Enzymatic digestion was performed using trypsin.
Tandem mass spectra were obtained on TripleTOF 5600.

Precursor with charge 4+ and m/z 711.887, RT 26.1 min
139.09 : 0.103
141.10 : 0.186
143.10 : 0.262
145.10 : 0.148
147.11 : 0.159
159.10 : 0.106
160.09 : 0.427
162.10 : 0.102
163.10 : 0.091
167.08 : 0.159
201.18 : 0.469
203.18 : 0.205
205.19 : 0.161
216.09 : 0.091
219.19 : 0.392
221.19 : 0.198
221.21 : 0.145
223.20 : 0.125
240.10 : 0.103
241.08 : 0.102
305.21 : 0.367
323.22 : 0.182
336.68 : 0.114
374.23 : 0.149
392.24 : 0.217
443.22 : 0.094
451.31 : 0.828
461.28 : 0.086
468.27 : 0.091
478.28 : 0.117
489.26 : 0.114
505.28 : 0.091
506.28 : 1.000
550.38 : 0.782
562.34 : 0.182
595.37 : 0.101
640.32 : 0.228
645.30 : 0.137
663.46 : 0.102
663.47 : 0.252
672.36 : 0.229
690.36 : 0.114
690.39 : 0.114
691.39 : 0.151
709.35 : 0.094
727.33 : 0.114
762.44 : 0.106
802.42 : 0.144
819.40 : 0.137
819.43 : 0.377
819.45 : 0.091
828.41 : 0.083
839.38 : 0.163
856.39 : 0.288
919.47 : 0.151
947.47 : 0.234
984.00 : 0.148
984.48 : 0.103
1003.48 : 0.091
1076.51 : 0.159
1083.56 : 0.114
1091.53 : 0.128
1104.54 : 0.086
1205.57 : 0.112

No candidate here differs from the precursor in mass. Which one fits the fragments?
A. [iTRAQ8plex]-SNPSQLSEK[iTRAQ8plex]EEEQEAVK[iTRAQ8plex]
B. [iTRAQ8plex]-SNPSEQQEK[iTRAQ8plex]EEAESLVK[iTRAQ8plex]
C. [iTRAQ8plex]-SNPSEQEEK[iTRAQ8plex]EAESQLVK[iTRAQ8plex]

C, which is [iTRAQ8plex]-SNPSEQEEK[iTRAQ8plex]EAESQLVK[iTRAQ8plex]. b and y ions matched in the spectrum: 6 for A, 9 for B and 13 for C.

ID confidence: 99%
Annotation: 305.21 cleaved tag, 392.24 b1, 451.31 y1, 478.28 a2, 489.26 b2-NH3, 506.28 b2, 550.38 y2, 663.47 y3, 672.36 b4-H2O, 690.36 b4, 691.39 internal EEK[iTRAQ8plex], 819.43 b5, 919.47 b11++, 947.47 b6, 984.00 b12++, 1076.51 b7, 1091.53 b14++, 1205.57 b8